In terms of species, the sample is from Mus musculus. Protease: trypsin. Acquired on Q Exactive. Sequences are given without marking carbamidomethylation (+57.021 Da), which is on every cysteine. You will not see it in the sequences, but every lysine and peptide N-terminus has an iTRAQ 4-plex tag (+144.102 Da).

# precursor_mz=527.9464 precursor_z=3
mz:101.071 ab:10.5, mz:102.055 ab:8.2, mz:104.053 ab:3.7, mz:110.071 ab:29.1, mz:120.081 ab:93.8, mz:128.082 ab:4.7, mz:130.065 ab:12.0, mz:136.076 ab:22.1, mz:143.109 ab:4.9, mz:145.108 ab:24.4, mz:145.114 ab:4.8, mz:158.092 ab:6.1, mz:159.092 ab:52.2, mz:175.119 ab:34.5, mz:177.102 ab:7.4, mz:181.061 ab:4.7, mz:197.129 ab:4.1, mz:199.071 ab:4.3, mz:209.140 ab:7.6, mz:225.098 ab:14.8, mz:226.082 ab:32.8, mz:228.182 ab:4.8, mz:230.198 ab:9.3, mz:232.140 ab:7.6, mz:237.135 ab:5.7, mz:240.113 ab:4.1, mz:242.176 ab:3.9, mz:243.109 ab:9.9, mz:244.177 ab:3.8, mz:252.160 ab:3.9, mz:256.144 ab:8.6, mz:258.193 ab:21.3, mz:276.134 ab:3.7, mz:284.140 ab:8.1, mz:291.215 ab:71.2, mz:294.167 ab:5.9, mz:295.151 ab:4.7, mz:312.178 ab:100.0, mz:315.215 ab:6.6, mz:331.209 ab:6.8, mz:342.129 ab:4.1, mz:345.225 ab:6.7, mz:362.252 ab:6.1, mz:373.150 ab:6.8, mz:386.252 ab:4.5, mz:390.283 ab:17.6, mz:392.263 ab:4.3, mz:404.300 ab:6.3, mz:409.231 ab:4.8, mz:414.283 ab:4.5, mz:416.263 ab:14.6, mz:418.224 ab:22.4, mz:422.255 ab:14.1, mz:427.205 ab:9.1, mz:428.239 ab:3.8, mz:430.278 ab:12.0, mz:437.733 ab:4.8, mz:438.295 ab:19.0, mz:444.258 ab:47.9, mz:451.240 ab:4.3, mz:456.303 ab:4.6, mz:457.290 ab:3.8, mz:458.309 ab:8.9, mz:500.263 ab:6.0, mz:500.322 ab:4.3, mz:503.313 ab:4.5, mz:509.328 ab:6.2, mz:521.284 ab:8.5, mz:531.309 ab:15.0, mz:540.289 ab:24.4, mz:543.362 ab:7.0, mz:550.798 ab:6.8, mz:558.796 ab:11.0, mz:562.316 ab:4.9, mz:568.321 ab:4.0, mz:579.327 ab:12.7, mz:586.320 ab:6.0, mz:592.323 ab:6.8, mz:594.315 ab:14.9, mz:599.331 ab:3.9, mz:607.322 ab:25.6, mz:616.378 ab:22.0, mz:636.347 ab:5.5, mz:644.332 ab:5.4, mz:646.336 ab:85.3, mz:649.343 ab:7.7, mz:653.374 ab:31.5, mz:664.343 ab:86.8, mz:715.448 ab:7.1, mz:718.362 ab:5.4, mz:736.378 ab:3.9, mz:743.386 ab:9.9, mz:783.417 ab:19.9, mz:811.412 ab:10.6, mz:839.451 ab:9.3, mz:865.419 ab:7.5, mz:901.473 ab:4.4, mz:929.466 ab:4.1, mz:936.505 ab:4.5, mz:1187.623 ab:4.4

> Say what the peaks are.
110.071 = H immonium, 145.108 = tag ion, 158.092 = y1-NH3+, 159.092 = W immonium, 175.119 = y1+, 230.198 = a1+, 258.193 = b1+, 294.167 = y2-H2O+, 295.151 = y2-NH3+, 312.178 = y2+, 418.224 = b2+, 427.205 = y3+, 503.313 = a3+, 531.309 = b3+, 540.289 = y4+, 636.347 = y5-NH3+, 646.336 = b4+, 653.374 = y5+, 743.386 = b5+, 839.451 = y6+, 901.473 = a6+, 929.466 = b6+, 936.505 = y7+

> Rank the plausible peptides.
ICIDPWLLDHR
P(correct): 99%

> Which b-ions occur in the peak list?
b1, b2, b3, b4, b5 and b6.

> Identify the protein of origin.
E3 ubiquitin-protein ligase RNF149 (Rnf149, Q3U2C5), residues 290 to 300.

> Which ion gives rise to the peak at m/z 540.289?
m/z 540.289 is identified as y4+, representing the last 4 residues (LDHR), charge 1+.